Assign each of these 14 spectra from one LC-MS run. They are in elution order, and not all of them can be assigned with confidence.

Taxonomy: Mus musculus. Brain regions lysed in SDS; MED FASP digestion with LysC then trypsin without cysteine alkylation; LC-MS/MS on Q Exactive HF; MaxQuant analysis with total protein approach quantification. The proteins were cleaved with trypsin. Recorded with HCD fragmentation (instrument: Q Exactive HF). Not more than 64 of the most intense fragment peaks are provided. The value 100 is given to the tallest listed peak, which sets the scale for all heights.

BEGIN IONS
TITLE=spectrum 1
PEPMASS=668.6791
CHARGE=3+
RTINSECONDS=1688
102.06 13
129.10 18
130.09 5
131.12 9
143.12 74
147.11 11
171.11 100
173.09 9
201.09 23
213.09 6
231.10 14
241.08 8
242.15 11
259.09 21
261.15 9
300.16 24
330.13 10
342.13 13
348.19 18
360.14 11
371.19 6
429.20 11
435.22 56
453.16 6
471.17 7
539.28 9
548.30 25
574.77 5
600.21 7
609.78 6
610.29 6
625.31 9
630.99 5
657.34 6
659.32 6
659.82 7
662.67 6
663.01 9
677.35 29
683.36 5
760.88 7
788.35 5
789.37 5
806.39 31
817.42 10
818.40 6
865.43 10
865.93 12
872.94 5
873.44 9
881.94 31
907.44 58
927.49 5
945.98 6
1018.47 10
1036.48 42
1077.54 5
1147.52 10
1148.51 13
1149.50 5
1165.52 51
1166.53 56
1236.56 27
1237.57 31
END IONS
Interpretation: LQELHRAGGDLMHRDQK [good]
Modifications: none | Explained intensity: 18% | Protein: Diacylglycerol kinase zeta (Dgkz, Q80UP3) | Organism: Mus musculus | Stretches of unproven order: H5-D10, L11-M12, H13-D15
Identified fragments: 147.11 = y1, 683.36 = y5, 927.49 = y7, 760.88 = y13^2+, 817.42 = y14^2+, 881.94 = y15^2+, 945.98 = y16^2+, 630.99 = y16^3+, 242.15 = b2, 371.19 = b3, 1077.54 = b10, 539.28 = b10^2+, 865.43 = b15^2+, 129.10 = y1-H2O, 130.09 = y1-NH3, 872.94 = y15-H2O^2+, 662.67 = prec-H2O^3+, 102.06 = Imm-E, 663.01 = prec-H2O^3+ 13C, 865.93 = b15^2+ 13C, 873.44 = y15-H2O^2+ 13C

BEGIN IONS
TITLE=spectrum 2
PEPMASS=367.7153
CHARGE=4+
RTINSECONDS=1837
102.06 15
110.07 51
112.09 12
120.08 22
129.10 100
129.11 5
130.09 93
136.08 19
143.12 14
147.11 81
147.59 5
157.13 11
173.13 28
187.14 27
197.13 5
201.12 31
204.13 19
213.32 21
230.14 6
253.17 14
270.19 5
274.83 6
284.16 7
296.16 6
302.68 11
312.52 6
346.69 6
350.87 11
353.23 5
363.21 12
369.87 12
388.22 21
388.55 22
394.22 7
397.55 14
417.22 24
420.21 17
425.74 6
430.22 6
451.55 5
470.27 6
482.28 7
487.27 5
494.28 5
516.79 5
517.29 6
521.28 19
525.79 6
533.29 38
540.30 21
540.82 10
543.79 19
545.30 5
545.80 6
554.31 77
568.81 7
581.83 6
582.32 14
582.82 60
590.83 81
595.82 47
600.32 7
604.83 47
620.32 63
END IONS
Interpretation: HRSLARELSGTIK [firm]
Modifications: none | Explained intensity: 50% | Protein: Large ribosomal subunit protein uL11 (Rpl12, P35979) | Organism: Mus musculus | Stretches of unproven order: H1-R2, S3-L4, A5-E7
Identified fragments: 147.11 = y1, 147.59 = b2^2+, 494.28 = b4, 425.74 = b7^2+, 284.16 = b7^3+, 482.28 = b8^2+, 525.79 = b9^2+, 350.87 = b9^3+, 554.31 = b10^2+, 369.87 = b10^3+, 604.83 = b11^2+, 129.10 = y1-H2O, 130.09 = y1-NH3, 201.12 = y4-NH3^2+, 417.22 = b7-NH3^2+, 516.79 = b9-H2O^2+, 517.29 = b9-NH3^2+, 545.30 = b10-H2O^2+, 595.82 = b11-H2O^2+, 363.21 = prec-H2O^4+, 470.27 = internal LARE, 102.06 = Imm-E, 110.07 = Imm-H, 112.09 = Imm-R-NH3, 129.11 = Imm-R, 545.80 = b10-H2O^2+ 13C

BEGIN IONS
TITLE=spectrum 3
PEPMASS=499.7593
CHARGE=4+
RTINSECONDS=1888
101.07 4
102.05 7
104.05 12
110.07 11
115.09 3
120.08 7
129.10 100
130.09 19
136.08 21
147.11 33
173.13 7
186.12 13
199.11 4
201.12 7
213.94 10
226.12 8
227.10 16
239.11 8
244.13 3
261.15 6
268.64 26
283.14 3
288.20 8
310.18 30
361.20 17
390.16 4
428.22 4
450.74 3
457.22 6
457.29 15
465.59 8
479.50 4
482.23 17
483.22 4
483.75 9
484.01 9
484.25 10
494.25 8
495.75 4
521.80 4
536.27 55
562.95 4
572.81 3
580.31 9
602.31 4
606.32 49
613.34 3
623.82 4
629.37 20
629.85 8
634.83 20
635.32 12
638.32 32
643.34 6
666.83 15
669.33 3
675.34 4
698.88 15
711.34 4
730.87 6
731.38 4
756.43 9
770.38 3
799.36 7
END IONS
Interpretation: TRIQNMRM(+15.99)IDGKPEYK [good] / TRIQNM(+15.99)RMIDGKPEYK [speculative]
Modifications: oxidation on M8 | Explained intensity: 51% | Protein: Mitochondrial 2-oxoglutarate/malate carrier protein (Slc25a11, Q9CR62) | Organism: Mus musculus | Stretches of unproven order: T1-I3, Q4-N5, M6-R7, M8-D10, P13-E14
Identified fragments, assuming the first: 147.11 = y1, 310.18 = y2, 536.27 = y4, 268.64 = y4^2+, 361.20 = y6^2+, 186.12 = b3^2+, 613.34 = b5, 450.74 = b7^2+, 638.32 = b10^2+, 666.83 = b11^2+, 730.87 = b12^2+, 562.95 = b14^3+, 129.10 = y1-H2O, 130.09 = y1-NH3, 390.16 = internal PEY, 101.07 = Imm-Q, 102.05 = Imm-E, 104.05 = Imm-M, 136.08 = Imm-Y

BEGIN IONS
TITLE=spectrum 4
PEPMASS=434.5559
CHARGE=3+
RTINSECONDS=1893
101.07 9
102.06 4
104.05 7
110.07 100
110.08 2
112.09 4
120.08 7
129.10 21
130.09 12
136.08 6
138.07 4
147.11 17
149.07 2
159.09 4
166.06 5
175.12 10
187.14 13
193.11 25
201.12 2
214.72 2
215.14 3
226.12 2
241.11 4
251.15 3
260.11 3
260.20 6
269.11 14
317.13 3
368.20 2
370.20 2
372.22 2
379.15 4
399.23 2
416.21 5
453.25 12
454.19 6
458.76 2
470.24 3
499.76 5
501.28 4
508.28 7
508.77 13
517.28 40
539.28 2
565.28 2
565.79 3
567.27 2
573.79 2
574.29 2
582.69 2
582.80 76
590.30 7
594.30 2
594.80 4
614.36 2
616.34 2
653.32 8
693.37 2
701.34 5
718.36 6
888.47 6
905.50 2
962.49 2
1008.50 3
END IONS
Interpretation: HMQGIQFRER [firm]
Modifications: none | Explained intensity: 66% | Protein: Glycogen debranching enzyme (Agl, F8VPN4) | Organism: Mus musculus | Stretches of unproven order: Q6-R8
Identified fragments: 175.12 = y1, 368.20 = y5^2+, 905.50 = y7, 453.25 = y7^2+, 517.28 = y8^2+, 582.80 = y9^2+, 269.11 = b2, 454.19 = b4, 567.27 = b5, 499.76 = b8^2+, 590.30 = y4-NH3, 718.36 = y5-NH3, 888.47 = y7-NH3, 508.28 = y8-H2O^2+, 508.77 = y8-NH3^2+, 573.79 = y9-H2O^2+, 574.29 = y9-NH3^2+, 379.15 = b3-H2O, 241.11 = a2, 539.28 = a5, 260.11 = internal MQ, 317.13 = internal MQG, 101.07 = Imm-Q, 102.06 = Imm-E, 104.05 = Imm-M, 110.07 = Imm-H, 112.09 = Imm-R-NH3, 120.08 = Imm-F

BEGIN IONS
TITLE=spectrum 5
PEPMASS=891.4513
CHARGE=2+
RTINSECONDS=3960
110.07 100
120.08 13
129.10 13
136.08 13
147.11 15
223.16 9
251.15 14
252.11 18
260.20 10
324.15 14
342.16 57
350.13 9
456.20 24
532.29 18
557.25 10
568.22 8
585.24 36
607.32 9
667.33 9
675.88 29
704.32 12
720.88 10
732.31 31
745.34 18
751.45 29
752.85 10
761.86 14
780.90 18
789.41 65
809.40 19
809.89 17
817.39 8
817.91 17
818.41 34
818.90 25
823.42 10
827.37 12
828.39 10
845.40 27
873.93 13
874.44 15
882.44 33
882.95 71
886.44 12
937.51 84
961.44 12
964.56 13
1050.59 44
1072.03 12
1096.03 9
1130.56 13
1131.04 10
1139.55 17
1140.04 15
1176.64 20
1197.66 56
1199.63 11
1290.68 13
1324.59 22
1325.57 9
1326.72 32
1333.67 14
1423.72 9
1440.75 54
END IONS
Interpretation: FGHNEFIGETRFSLK [firm]
Modifications: none | Explained intensity: 66% | Protein: Rabphilin-3A (Rph3a, P47708) | Organism: Mus musculus | Stretches of unproven order: G8-E9, T10-S13
Identified fragments: 147.11 = y1, 260.20 = y2, 751.45 = y6, 937.51 = y8, 1050.59 = y9, 1197.66 = y10, 1326.72 = y11, 1440.75 = y12, 720.88 = y12^2+, 789.41 = y13^2+, 817.91 = y14^2+, 342.16 = b3, 456.20 = b4, 585.24 = b5, 732.31 = b6, 845.40 = b7, 761.86 = b13^2+, 129.10 = y1-H2O, 1423.72 = y12-NH3, 780.90 = y13-NH3^2+, 324.15 = b3-H2O, 568.22 = b5-NH3, 752.85 = b13-H2O^2+, 809.89 = b14-NH3^2+, 557.25 = a5, 882.44 = prec-H2O^2+, 882.95 = prec-NH3^2+, 252.11 = internal HN, 110.07 = Imm-H, 120.08 = Imm-F

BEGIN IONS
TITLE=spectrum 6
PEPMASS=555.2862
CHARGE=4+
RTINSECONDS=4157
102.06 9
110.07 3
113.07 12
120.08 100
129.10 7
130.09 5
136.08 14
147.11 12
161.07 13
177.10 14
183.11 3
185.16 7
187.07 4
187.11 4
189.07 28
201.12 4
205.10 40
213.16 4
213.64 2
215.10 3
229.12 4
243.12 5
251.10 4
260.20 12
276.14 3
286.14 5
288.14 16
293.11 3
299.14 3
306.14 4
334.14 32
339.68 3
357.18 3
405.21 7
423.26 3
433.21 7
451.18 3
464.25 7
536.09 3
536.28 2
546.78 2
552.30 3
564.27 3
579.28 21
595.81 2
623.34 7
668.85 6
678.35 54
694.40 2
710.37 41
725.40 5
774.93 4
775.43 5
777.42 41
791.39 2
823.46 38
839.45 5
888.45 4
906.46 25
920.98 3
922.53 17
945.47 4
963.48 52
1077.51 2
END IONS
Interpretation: VDYYEVLGVQRHASPEDIK [good]
Modifications: none | Explained intensity: 13% | Protein: DnaJ homolog subfamily B member 6 (Dnajb6, O54946) | Organism: Mus musculus | Stretches of unproven order: V1-D2, G8-D17
Identified fragments: 147.11 = y1, 260.20 = y2, 668.85 = y12^2+, 725.40 = y13^2+, 774.93 = y14^2+, 839.45 = y15^2+, 920.98 = y16^2+, 215.10 = b2, 129.10 = y1-H2O, 130.09 = y1-NH3, 187.11 = a2, 102.06 = Imm-E, 110.07 = Imm-H, 136.08 = Imm-Y, 775.43 = y14^2+ 13C

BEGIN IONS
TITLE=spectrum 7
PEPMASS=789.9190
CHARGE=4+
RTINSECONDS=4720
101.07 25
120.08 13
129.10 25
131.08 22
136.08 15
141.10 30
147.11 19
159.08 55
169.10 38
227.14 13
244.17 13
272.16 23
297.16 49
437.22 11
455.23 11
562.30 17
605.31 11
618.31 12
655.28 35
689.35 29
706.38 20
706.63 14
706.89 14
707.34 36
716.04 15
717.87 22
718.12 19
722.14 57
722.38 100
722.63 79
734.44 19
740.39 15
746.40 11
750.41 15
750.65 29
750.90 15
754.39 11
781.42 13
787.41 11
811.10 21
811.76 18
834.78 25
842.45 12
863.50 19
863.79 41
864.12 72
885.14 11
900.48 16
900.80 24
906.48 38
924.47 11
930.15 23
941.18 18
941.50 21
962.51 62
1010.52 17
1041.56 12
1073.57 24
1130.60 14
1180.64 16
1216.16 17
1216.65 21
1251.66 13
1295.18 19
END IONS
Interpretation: SALPAQSAATLPARTLETPAAQM(+15.99)EGFLNRK [good]
Modifications: oxidation on M23 | Explained intensity: 64% | Protein: Spectrin beta chain, non-erythrocytic 1 (Sptbn1, Q62261) | Organism: Mus musculus | Stretches of unproven order: S1-A2, T10-L11, P12-T18, P19-A20, A21-Q22, M23-E24, G25-R29
Identified fragments: 147.11 = y1, 734.44 = y6, 1010.52 = y8, 605.31 = y10^2+, 689.35 = y12^2+, 1073.57 = y19^2+, 716.04 = y19^3+, 1180.64 = y21^2+, 787.41 = y21^3+, 1216.16 = y22^2+, 811.10 = y22^3+, 1251.66 = y23^2+, 834.78 = y23^3+, 1295.18 = y24^2+, 863.79 = y24^3+, 906.48 = y25^3+, 930.15 = y26^3+, 962.51 = y27^3+, 722.14 = y27^4+, 159.08 = b2, 272.16 = b3, 129.10 = y1-H2O, 1216.65 = y11-CH4SO, 1041.56 = y19-CH4SO^2+, 131.08 = a2, 244.17 = a3, 297.16 = internal PAQ, 455.23 = internal PAQSA, 101.07 = Imm-Q, 120.08 = Imm-F, 722.38 = y27^4+ 13C, 722.63 = y27^4+ 13C2, 864.12 = y24^3+ 13C

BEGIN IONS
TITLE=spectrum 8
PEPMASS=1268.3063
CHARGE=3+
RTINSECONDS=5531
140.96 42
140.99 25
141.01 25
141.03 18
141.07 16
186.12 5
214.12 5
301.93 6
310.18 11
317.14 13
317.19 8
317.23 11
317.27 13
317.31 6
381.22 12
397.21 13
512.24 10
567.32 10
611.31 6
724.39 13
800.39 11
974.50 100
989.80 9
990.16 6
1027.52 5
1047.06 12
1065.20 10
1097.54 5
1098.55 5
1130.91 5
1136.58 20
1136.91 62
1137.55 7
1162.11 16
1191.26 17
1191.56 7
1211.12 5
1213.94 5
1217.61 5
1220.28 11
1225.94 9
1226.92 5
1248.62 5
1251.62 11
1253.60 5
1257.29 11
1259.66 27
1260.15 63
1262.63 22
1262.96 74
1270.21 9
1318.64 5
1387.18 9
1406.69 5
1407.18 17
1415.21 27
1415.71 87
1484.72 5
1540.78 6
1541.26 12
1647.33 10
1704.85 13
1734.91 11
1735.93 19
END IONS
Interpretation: LRELFEADPERFNNFSLNLNTNHGHILVDYSK [tentative]
Identified fragments: 397.21 = y3, 512.24 = y4, 611.31 = y5, 724.39 = y6, 974.50 = b8, 1415.21 = b24^2+, 1027.52 = y18-H2O^2+, 1406.69 = b24-NH3^2+, 1262.63 = prec-NH3^3+, 1262.96 = prec-NH3^3+ 13C, 1415.71 = b24^2+ 13C

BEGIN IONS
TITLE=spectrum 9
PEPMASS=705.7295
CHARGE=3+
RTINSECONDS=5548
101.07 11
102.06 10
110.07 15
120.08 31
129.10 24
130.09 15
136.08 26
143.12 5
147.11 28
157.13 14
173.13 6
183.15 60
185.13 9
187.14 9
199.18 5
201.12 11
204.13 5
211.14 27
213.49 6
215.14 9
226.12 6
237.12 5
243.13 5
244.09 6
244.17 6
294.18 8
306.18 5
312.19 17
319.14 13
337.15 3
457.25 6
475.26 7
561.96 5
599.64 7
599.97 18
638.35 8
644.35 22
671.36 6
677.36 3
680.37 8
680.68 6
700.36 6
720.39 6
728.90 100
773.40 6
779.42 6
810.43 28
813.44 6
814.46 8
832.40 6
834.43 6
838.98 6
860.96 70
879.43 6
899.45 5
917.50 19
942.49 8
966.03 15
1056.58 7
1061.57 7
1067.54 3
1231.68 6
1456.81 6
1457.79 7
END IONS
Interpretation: LAPITYPQGLAMAREIGSVK [good]
Modifications: none | Explained intensity: 66% | Protein: Ras-related C3 botulinum toxin substrate 3 (Rac3, P60764) | Organism: Mus musculus | Stretches of unproven order: L1-A2, P7-Q8, G9-V19
Identified fragments: 147.11 = y1, 1231.68 = y12, 1456.81 = y14, 728.90 = y14^2+, 810.43 = y15^2+, 860.96 = y16^2+, 917.50 = y17^2+, 966.03 = y18^2+, 644.35 = y18^3+, 185.13 = b2, 129.10 = y1-H2O, 130.09 = y1-NH3, 720.39 = y14-NH3^2+, 157.13 = a2, 183.15 = internal PI-CO, 187.14 = internal IT-CO, 211.14 = internal PI, 215.14 = internal IT, 226.12 = internal PQ, 243.13 = internal EI, 294.18 = internal PIT-H2O, 312.19 = internal PIT, 475.26 = internal PITY, 101.07 = Imm-Q, 102.06 = Imm-E, 136.08 = Imm-Y

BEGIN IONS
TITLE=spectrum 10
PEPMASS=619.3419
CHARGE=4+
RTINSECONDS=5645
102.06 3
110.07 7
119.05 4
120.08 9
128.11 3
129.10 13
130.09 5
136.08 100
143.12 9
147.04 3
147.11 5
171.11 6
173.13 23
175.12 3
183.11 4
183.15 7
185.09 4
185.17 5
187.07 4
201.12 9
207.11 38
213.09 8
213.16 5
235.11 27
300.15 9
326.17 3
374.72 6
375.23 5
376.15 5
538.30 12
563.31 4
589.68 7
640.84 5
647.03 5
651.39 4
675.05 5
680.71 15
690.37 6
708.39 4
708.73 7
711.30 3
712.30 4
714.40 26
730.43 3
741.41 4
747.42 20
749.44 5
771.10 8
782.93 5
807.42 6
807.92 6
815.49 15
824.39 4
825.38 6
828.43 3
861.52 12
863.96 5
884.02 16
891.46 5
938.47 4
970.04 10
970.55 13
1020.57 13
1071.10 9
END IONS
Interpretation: YAVTTGDHGIIRTLDLPIYVTR [firm]
Modifications: none | Explained intensity: 71% | Protein: Coatomer subunit alpha (Copa, Q8CIE6) | Organism: Mus musculus | Stretches of unproven order: G6-D7, G9-I10, I11-D15, Y19-T21
Identified fragments: 175.12 = y1, 538.30 = y4, 651.39 = y5, 374.72 = y6^2+, 861.52 = y7, 730.43 = y12^2+, 815.49 = y14^2+, 884.02 = y15^2+, 589.68 = y15^3+, 970.04 = y17^2+, 647.03 = y17^3+, 1020.57 = y18^2+, 680.71 = y18^3+, 1071.10 = y19^2+, 714.40 = y19^3+, 747.42 = y20^3+, 771.10 = y21^3+, 235.11 = b2, 807.42 = b15^2+, 863.96 = b16^2+, 207.11 = a2, 143.12 = internal AV-CO, 171.11 = internal AV, 173.13 = internal VT-CO, 183.11 = internal VT-H2O, 201.12 = internal VT, 326.17 = internal DLP, 110.07 = Imm-H, 136.08 = Imm-Y, 970.55 = y17^2+ 13C

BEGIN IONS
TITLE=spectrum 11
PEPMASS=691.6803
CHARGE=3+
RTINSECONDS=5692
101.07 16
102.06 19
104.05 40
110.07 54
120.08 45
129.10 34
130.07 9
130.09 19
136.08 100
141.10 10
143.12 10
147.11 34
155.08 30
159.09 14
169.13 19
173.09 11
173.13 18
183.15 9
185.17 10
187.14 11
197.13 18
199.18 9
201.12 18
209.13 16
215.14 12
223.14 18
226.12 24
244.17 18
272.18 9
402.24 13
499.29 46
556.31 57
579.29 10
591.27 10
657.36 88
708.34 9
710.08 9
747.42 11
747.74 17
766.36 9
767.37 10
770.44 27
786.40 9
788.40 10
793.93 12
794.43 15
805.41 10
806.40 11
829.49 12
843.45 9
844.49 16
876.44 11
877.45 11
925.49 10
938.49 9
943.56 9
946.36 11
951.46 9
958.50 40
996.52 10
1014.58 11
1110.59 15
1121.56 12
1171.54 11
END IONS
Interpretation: ATAPVSFNYYGMITGPPASK isolated at M+1 [good]
Modifications: none | Explained intensity: 58% | Stretches of unproven order: A1-T2, A3-N8, P17-S19
Identified fragments: 147.11 = y1, 402.24 = y4, 499.29 = y5, 556.31 = y6, 657.36 = y7, 770.44 = y8, 958.50 = y10, 1121.56 = y11, 173.09 = b2, 788.40 = b8, 951.46 = b9, 1171.54 = b11, 129.10 = y1-H2O, 130.09 = y1-NH3, 155.08 = b2-H2O, 226.12 = b3-H2O, 169.13 = internal PV-CO, 187.14 = internal IT-CO, 197.13 = internal PV, 215.14 = internal IT, 708.34 = internal PVSFNY, 104.05 = Imm-M, 120.08 = Imm-F, 136.08 = Imm-Y

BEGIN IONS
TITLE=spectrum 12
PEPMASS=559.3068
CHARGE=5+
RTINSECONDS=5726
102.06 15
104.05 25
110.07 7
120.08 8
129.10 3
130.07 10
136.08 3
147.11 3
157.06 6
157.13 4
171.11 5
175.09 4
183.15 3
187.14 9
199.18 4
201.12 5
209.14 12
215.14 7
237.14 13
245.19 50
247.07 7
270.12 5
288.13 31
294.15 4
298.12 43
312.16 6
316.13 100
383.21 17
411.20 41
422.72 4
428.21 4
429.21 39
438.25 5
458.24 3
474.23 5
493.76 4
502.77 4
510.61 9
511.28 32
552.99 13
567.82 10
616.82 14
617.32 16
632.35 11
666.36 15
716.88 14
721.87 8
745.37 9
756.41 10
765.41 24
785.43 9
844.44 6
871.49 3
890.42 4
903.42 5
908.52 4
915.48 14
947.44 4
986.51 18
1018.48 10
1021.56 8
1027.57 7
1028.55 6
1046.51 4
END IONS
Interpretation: HVPRAVFVDLEPTVIDEIRNGPYR [good]
Modifications: none | Explained intensity: 32% | Protein: Tubulin alpha-4A chain (Tuba4a, P68368) | Organism: Mus musculus | Stretches of unproven order: H1-V2, P3-D9, I15-D16, I18-R24
Identified fragments: 438.25 = y7^2+, 502.77 = y8^2+, 616.82 = y10^2+, 666.36 = y11^2+, 716.88 = y12^2+, 765.41 = y13^2+, 510.61 = y13^3+, 237.14 = b2, 1021.56 = b9, 511.28 = b9^2+, 567.82 = b10^2+, 632.35 = b11^2+, 745.37 = y6-NH3, 986.51 = y8-H2O, 756.41 = y13-H2O^2+, 209.14 = a2, 102.06 = Imm-E, 110.07 = Imm-H, 120.08 = Imm-F, 136.08 = Imm-Y, 617.32 = y10^2+ 13C

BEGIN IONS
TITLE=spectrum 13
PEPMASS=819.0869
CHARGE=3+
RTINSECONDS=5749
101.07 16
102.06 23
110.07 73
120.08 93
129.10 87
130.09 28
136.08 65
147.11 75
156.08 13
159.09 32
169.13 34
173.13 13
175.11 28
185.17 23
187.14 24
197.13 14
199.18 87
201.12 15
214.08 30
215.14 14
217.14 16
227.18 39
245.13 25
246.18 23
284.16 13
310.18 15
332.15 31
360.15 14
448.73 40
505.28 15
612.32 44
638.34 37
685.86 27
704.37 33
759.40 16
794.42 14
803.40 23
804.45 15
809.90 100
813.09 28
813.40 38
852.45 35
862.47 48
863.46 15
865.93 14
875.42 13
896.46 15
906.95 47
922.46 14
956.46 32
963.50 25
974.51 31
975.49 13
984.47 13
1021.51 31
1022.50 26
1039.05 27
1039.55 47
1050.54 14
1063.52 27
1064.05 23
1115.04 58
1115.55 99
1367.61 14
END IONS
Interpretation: LLCGGGAAADRGYFIQPTVFGDVK [good]
Modifications: none | Explained intensity: 42% | Protein: Aldehyde dehydrogenase, mitochondrial (Aldh2, P47738) | Organism: Mus musculus | Stretches of unproven order: G4-A8, A9-Q16, P17-T18, V19-D22
Identified fragments: 147.11 = y1, 246.18 = y2, 862.47 = y8, 906.95 = y16^2+, 1063.52 = y21^2+, 1115.04 = y22^2+, 227.18 = b2, 896.46 = b18^2+, 129.10 = y1-H2O, 130.09 = y1-NH3, 199.18 = a2, 813.09 = prec-H2O^3+, 813.40 = prec-NH3^3+, 101.07 = Imm-Q, 120.08 = Imm-F, 136.08 = Imm-Y, 1115.55 = y22^2+ 13C

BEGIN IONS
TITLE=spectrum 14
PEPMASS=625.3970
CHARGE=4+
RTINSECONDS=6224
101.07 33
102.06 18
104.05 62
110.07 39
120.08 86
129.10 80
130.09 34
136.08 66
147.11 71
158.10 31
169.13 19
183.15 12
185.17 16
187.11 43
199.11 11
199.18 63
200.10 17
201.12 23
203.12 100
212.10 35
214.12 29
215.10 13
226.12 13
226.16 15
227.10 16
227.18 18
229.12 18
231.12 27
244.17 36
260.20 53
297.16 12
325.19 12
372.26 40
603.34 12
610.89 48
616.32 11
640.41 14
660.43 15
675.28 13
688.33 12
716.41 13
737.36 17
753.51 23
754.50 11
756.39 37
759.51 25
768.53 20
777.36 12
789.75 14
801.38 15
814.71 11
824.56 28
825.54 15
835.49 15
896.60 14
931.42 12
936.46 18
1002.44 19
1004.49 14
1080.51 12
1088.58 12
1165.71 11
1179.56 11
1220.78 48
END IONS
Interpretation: LLGRVTIAQGGVLPNIQAVLLPKK [good]
Modifications: none | Explained intensity: 33% | Stretches of unproven order: G3-T6, A8-V12, P14-I16, A18-L21, P22-K23
Identified fragments: 147.11 = y1, 372.26 = y3, 768.53 = y7, 896.60 = y8, 1220.78 = y11, 610.89 = y11^2+, 227.18 = b2, 640.41 = b6, 753.51 = b7, 1165.71 = b12, 129.10 = y1-H2O, 130.09 = y1-NH3, 199.18 = a2, 214.12 = internal GGV, 325.19 = internal LPN, 101.07 = Imm-Q